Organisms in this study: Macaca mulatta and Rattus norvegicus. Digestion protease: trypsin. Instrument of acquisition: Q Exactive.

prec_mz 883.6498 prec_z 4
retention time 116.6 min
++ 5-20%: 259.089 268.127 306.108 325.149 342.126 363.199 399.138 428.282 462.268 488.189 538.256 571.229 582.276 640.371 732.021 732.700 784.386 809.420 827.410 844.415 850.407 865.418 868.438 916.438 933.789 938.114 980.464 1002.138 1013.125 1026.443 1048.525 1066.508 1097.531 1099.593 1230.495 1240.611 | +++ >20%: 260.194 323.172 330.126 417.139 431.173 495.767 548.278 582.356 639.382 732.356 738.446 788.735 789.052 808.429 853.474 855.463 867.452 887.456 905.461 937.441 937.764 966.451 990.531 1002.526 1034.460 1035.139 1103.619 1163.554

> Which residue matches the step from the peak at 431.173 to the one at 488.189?
The spacing comes out at 57.016. That corresponds to glycine (G), residue mass 57.021.

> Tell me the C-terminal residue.
Lysine, i.e. K.

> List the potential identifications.
AEETGM[Oxidation]SSEDDGLPRS[Phospho]PPEM[Oxidation]SLLHDVGPGPAIK
Confidence in the match: good

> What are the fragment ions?
int EE: 259.089
y2: 260.194
int TGM[Oxidation]: 306.108
b3: 330.126
y4: 428.282
b4: 431.173
b5: 488.189
y10^2+: 495.767
b6-64: 571.229
y6: 582.356
y7: 639.382
y20^3+: 732.021
y20^3+ isotope: 732.356
y8: 738.446
y22^3+: 788.735
y9: 853.474
y17-64^2+: 855.463
y24^3+: 865.418
y17^2+: 887.456
y26^3+: 937.441
y27^3+: 966.451
y10: 990.531
y29^3+: 1034.460
y20-98^2+: 1048.525
y20^2+: 1097.531
y11: 1103.619

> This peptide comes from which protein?
CRACD like (Cracdl, A0A8I6AQQ3, Rattus norvegicus), residues 174 to 206.

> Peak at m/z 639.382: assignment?
That's y7 at m/z 639.382, in other words the last 7 residues (GPGPAIK), charge 1+.